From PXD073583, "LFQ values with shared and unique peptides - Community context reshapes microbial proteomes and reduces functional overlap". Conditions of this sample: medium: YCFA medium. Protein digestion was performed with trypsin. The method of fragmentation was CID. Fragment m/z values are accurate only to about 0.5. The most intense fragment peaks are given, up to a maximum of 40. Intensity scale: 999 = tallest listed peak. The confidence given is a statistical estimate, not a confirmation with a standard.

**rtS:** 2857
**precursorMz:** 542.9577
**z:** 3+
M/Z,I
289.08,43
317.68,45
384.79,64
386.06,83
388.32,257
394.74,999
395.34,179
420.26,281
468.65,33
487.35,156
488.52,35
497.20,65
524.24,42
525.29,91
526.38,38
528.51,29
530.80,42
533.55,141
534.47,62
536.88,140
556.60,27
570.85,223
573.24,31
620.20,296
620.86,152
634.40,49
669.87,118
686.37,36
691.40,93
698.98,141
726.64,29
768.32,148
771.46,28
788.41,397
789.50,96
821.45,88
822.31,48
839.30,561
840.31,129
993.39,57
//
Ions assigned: 289.08 y2; 317.68 y5^2; 384.79 b7^2; 388.32 y3; 394.74 y7^2; 420.26 b8^2; 468.65 b9^2; 487.35 y4; 488.52 y4 iso1; 525.29 b5; 526.38 b5 iso1; 570.85 b11^2; 620.20 b12^2; 634.40 y5; 669.87 b13^2; 691.40 y6; 768.32 b7; 771.46 y7-NH3; 788.41 y7; 789.50 y7 iso1; 821.45 b8-H2O; 822.31 b8-H2O iso1; 839.30 b8; 840.31 b8 iso1; 993.39 b10
Assignment: TPVQVNEAPGFVVNR
Confidence: confident, 99%
Modifications: none | Formula: C72H115N21O22 | Calculated monoisotopic mass: 1625.8526 Da | Precursor mass error: -0.8 ppm | Matched intensity: 78% | Bonds covered: 8 of 14 | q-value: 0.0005 | Precursor neutral mass: 1625.851 Da